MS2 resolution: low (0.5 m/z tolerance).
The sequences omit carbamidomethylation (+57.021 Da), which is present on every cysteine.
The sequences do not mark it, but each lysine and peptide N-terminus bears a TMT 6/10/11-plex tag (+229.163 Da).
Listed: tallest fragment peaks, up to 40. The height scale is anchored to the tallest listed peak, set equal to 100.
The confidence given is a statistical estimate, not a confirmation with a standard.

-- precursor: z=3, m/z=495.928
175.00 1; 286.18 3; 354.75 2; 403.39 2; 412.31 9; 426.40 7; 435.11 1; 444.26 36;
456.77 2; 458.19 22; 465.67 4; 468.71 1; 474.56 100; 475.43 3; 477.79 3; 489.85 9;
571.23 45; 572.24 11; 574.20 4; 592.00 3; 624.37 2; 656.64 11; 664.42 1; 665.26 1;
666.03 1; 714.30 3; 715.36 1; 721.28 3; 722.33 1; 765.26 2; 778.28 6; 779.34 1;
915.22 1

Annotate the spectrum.
403.39 y3 +VER | 474.56 y4 +A | 571.23 y5 +P | 574.20 b4 | 721.28 b5 +M(ox) | 778.28 b6 +G | 458.19 b7^2 +H | 592.00 b10^2 +PAV | 656.64 b11^2 +E | 489.85 precursor-H2O^3 | 475.43 y4 isotope | 572.24 y5 isotope | 722.33 b5 isotope | 779.34 b6 isotope

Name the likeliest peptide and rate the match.
SVSAM(ox)GHPAVER
Confidence in the match: 0.99

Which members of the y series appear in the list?
y3, y4 and y5.

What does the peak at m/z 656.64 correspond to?
m/z 656.64 = b11^2; the first 11 residues (SVSAMGHPAVE), charge 2+.